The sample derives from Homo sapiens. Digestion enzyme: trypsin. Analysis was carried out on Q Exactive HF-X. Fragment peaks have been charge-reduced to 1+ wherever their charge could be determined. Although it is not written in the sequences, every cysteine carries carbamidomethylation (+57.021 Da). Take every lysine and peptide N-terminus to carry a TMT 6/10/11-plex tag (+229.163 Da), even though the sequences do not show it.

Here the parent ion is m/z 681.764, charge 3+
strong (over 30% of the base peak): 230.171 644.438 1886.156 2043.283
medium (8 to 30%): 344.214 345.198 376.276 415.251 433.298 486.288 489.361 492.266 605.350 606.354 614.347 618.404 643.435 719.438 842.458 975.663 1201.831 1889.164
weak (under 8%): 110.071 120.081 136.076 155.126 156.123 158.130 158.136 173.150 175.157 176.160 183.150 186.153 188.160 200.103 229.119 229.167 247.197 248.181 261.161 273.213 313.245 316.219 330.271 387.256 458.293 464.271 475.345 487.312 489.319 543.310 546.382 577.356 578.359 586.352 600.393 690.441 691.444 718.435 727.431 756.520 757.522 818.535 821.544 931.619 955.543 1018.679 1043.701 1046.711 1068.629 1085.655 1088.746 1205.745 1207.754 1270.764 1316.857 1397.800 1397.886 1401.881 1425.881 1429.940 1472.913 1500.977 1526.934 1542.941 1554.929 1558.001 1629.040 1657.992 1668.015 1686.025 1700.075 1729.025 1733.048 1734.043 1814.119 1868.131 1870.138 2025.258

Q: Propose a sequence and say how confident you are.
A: NAAGALDLLKELK
Assignment confidence: 0.99
Other contenders: n/a

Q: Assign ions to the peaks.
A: 376.276 y1 +K | 489.361 y2 +L | 618.404 y3 +E | 975.663 y4 +K | 1088.746 y5 +L | 1201.831 y6 +L | 1316.857 y7 +D | 1429.940 y8 +L | 1500.977 y9 +A | 1558.001 y10 +G | 1629.040 y11 +A | 1700.075 y12 +A | 344.214 b1 +N | 415.251 b2 +A | 486.288 b3 +A | 543.310 b4 +G | 614.347 b5 +A | 727.431 b6 +L | 842.458 b7 +D | 955.543 b8 +L | 1068.629 b9 +L | 1425.881 b10 +K | 1554.929 b11 +E | 1668.015 b12 +L | 600.393 y3-H2O | 316.219 a1 | 387.256 a2 | 458.293 a3 | 586.352 a5 | 1397.886 a10 | 1526.934 a11 | 2043.283 precursor | 200.103 int(AAG) | 230.171 intact tag